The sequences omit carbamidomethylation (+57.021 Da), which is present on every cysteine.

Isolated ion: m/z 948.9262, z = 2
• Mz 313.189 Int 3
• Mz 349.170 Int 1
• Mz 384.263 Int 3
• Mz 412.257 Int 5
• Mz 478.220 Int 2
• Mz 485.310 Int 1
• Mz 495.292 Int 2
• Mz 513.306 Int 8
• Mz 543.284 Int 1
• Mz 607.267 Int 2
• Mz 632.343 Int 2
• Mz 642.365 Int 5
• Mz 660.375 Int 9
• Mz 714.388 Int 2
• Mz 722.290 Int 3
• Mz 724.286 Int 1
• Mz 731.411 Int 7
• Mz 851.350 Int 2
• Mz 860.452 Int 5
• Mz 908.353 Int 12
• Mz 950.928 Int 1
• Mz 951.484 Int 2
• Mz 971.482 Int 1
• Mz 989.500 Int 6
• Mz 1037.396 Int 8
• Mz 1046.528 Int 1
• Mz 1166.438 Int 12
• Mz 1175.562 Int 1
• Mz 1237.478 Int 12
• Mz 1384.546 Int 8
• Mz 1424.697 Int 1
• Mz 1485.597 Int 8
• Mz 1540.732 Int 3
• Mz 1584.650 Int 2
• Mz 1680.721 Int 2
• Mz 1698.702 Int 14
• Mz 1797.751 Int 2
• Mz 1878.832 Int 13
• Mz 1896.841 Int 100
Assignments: [(349.170, "y3+"), (478.220, "y4+"), (607.267, "y5+"), (722.290, "y6+"), (908.353, "y8+"), (1037.396, "y9+"), (1166.438, "y10+"), (1237.478, "y11+"), (1384.546, "y12+"), (1485.597, "y13+"), (1584.650, "y14+"), (1698.702, "y15+"), (313.189, "b3+"), (412.257, "b4+"), (513.306, "b5+"), (660.375, "b6+"), (731.411, "b7+"), (860.452, "b8+"), (989.500, "b9+"), (1046.528, "b10+"), (1175.562, "b11+"), (495.292, "b5-H2O+"), (642.365, "b6-H2O+"), (714.388, "b7-NH3+"), (971.482, "b9-H2O+"), (384.263, "a4+"), (485.310, "a5+"), (1896.841, "p+")]
Best match: VVNVTFAEEGEDEEDSK - very high
Modifications: none
Chemical formula: C79H121N19O35
Monoisotopic mass: 1895.8272 Da
Mass error: +5.6 ppm
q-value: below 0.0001

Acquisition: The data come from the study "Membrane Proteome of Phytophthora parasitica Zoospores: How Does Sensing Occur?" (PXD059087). The sample was sourced from Phytophthora nicotianae. The study asks which membrane proteins of Phytophthora parasitica zoospores could mediate environmental sensing, and whether they are polarized between flagella and cell body. Flagella and cell bodies were separated by vortexing, enriched for membrane proteins, gel-fractionated into bands and analysed by label-free LC-MS/MS in four biological replicates per fraction. The sample: material: zoospore flagella membrane fraction; time: zoospore stage; medium: V8 liquid medium, then 2% water agar for 7 days, zoospores released in water; extract: membrane-enriched (Mem-PER), SDS-PAGE gel band in-gel tryptic digest. enzyme=trypsin. Instrument for these spectra: timsTOF Pro.